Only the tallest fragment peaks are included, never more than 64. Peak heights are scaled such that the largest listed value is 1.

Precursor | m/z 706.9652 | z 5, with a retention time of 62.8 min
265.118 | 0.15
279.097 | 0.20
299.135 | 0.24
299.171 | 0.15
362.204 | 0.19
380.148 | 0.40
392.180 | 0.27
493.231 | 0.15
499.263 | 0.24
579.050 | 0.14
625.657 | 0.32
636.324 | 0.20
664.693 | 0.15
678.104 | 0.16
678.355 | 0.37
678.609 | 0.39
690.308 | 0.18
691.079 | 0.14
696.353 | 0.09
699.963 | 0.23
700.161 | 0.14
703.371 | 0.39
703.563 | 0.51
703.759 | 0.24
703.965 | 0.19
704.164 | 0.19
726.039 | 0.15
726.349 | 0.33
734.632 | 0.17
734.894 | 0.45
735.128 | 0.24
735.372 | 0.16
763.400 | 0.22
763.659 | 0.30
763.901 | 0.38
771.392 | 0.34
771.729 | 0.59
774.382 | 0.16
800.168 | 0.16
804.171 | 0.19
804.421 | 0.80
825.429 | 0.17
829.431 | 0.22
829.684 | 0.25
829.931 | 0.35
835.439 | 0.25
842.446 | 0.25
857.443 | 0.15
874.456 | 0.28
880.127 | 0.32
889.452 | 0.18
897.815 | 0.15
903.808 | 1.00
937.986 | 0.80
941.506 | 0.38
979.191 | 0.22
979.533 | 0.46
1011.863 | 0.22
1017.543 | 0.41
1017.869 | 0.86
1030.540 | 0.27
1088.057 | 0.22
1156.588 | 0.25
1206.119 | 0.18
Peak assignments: 362.204 -> y(4) | 499.263 -> y(5) | 636.324 -> y(6) | 889.452 -> y(16)^2+ | 937.986 -> y(17)^2+ | 625.657 -> y(17)^3+ | 1030.540 -> y(19)^2+ | 1088.057 -> y(20)^2+ | 1156.588 -> y(21)^2+ | 771.392 -> y(21)^3+ | 1206.119 -> y(22)^2+ | 804.421 -> y(22)^3+ | 880.127 -> y(24)^3+ | 903.808 -> y(25)^3+ | 941.506 -> y(26)^3+ | 979.191 -> y(27)^3+ | 1017.543 -> y(28)^3+ | 678.355 -> b(12)^2+ | 299.135 -> b(3)-H2O | 690.308 -> b(6)-H2O | 703.371 -> parent-NH3^5+ | 265.118 -> int TY | 279.097 -> int YD | 299.171 -> int IAN | 380.148 -> int TYD | 392.180 -> int YDL | 493.231 -> int TYDL | 771.729 -> y(21)^3+ 13C | 979.533 -> y(27)^3+ 13C
Best hit: NTTYDLIANIVHDGKPSEGSYRIHVLHHGTGK selected as M+1 (0.85) / NTTYDLIAN[+0.9840]IVHDGKPSEGSYRIHVLHHGTGK (0.05)
A deamidated peptide is hard to tell from a heavier isotope of the unmodified one.
PTMs: none | Theoretical neutral mass: 3528.7862 Da | Cleavages seen: 14 of 31 | From protein: Ubiquitin carboxyl-terminal hydrolase 39 (USP39, Q53GS9) | Location: 494-525 | Measured neutral mass: 3529.790 Da (M+1 peak)

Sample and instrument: The sample originates from Homo sapiens. Sample details: strain: U2OS; treatment: hydroxyurea; time: 2 h; extract: His10-SUMO-2 conjugate purification (denaturing). Digestion was done with trypsin. These are HCD spectra.